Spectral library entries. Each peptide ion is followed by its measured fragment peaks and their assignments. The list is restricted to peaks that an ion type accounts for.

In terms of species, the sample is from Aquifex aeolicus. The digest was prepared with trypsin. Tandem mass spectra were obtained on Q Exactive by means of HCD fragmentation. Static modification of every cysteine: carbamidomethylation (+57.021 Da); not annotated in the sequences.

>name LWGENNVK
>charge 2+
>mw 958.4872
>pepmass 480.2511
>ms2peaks
  159.092 / 144 [imm(W)]
  246.181 / 52 [y2+]
  272.176 / 282 [a2+]
  300.171 / 126 [b2+]
  360.224 / 47 [y3+]
  415.155 / 62 [int. GENN]
  474.268 / 74 [y4+]
  486.232 / 66 [b4+]
  603.310 / 63 [y5+]
  643.310 / 65 [y6-NH3+]
  660.331 / 999 [y6+]
  846.410 / 359 [y7+]
END
Confidence: very strong, 99%

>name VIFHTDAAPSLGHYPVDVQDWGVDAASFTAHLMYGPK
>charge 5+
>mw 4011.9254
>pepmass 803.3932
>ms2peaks
  159.091 / 883 [imm(W)]
  272.123 / 108 [int. GVD]
  301.186 / 150 [y3+]
  343.159 / 133 [int. DVQ]
  359.132 / 107 [int. DWG]
  464.250 / 111 [y4+]
  497.285 / 100 [b4+]
  595.288 / 124 [y5+]
  626.312 / 158 [y11++]
  654.307 / 102 [int. PVDVQD]
  655.315 / 117 [int. PSLGHY]
  661.829 / 179 [y12++]
  673.843 / 158 [b13++]
  697.348 / 223 [y13++]
  708.372 / 124 [y6+]
  754.861 / 611 [y14++]
  755.367 / 761 [y14++ iso1]
  784.396 / 174 [b7+]
  832.905 / 827 [y16++]
  845.430 / 244 [y7+]
  853.435 / 202 [b16++]
  855.432 / 460 [b8+]
  910.949 / 999 [b17++]
  916.467 / 212 [y8+]
  925.945 / 249 [y17++]
  960.482 / 358 [b18++]
  983.458 / 251 [y18++]
  1017.514 / 327 [y9+]
  1024.511 / 127 [b19++]
  1073.518 / 105 [b20-NH3++]
  1082.026 / 487 [b20++]
  1164.582 / 197 [y10+]
  1251.614 / 348 [y11+]
  1322.651 / 167 [y12+]
  1508.718 / 110 [y14+]
  1509.732 / 213 [b14+]
END
Confidence: very strong, 99%

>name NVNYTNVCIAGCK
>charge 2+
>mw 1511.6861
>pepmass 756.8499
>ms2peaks
  186.124 / 999 [a2+]
  214.119 / 509 [b2+]
  300.168 / 105 [a3+]
  328.162 / 226 [b3+]
  364.167 / 267 [y3+]
  435.203 / 427 [y4+]
  548.286 / 125 [y5+]
  592.272 / 151 [b5+]
  708.316 / 484 [y6+]
  807.386 / 330 [y7+]
  921.431 / 251 [y8+]
  1022.471 / 506 [y9+]
  1185.542 / 354 [y10+]
  1299.581 / 473 [y11+]
END
Confidence: very strong, 99%